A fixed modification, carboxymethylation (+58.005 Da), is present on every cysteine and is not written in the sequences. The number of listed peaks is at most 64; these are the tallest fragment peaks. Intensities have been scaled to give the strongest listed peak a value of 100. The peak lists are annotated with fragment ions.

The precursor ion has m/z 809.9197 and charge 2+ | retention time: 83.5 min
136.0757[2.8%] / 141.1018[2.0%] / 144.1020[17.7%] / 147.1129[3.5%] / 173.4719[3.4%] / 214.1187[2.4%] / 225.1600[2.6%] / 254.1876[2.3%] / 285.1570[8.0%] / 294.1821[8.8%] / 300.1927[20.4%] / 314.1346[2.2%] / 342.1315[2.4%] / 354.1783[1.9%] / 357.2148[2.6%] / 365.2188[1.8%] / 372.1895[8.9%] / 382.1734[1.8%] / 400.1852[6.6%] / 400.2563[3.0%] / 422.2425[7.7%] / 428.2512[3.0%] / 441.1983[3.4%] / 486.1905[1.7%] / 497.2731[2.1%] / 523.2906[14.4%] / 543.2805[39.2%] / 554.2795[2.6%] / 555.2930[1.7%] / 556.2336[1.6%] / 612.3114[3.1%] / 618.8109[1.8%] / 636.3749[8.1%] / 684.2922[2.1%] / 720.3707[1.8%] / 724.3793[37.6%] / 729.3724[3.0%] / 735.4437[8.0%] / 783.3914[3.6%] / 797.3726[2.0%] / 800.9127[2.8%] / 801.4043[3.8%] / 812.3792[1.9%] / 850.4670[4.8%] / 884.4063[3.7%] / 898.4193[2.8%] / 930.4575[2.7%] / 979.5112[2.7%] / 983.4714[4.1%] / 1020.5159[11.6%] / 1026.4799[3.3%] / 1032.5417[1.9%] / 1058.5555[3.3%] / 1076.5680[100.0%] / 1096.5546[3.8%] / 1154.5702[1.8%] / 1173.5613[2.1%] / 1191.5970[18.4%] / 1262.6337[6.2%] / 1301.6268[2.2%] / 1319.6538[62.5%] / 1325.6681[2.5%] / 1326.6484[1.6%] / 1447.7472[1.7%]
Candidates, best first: none found

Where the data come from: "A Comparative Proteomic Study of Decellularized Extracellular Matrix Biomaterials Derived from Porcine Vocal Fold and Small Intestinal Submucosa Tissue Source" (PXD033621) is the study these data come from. organism=Sus scrofa. Conditions of this sample: material: vocal fold; treatment: decellularized. The protein sample was treated with trypsin for digestion. Instrument of acquisition: Orbitrap Fusion.